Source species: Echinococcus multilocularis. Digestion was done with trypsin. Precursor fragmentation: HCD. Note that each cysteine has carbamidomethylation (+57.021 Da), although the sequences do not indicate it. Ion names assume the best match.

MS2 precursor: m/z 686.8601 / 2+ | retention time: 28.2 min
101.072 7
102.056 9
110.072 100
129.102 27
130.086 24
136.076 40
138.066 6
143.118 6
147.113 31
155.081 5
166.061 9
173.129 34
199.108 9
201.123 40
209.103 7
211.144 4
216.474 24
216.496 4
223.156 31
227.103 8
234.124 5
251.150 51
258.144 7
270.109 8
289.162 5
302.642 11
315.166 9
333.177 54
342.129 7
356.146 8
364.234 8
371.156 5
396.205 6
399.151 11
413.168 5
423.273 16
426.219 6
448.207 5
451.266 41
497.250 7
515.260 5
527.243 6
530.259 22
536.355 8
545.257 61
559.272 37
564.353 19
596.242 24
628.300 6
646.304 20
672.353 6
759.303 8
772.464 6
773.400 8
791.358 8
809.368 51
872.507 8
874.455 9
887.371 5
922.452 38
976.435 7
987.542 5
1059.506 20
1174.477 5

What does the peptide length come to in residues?
It contains 12 residues.

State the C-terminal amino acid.
Residue: lysine (K).

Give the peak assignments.
147.113 y1 +K; 333.177 y3 +GE; 448.207 y4 +D; 545.257 y5 +P; 646.304 y6 +T; 809.368 y7 +Y; 922.452 y8 +L; 1059.506 y9 +H; 530.259 y9²⁺; 201.123 b2 +SL; 451.266 b4 +IH; 564.353 b5 +L; 129.102 y1-H2O; 130.086 y1-NH3; 258.144 y2-H2O; 315.166 y3-H2O; 527.243 y5-H2O; 628.300 y6-H2O; 791.358 y7-H2O; 173.129 a2; 423.273 a4; 536.355 a5; 199.108 internal TP; 223.156 internal IH-CO; 251.150 internal IH; 270.109 internal PDG; 364.234 internal LIH; 371.156 internal TPDG; 399.151 internal PDGE; 515.260 internal HLYT; 102.056 E immonium; 110.072 H immonium; 136.076 Y immonium

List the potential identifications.
  SLIHLYTPDGEK - 0.99
Probably mixed in: HASGDQYQATDLVIPEEGK (3+, m/z 686.66): 209.103 b2; 559.272 y5; 596.242 b6; 672.353 y6; 759.303 b7; 1174.477 b11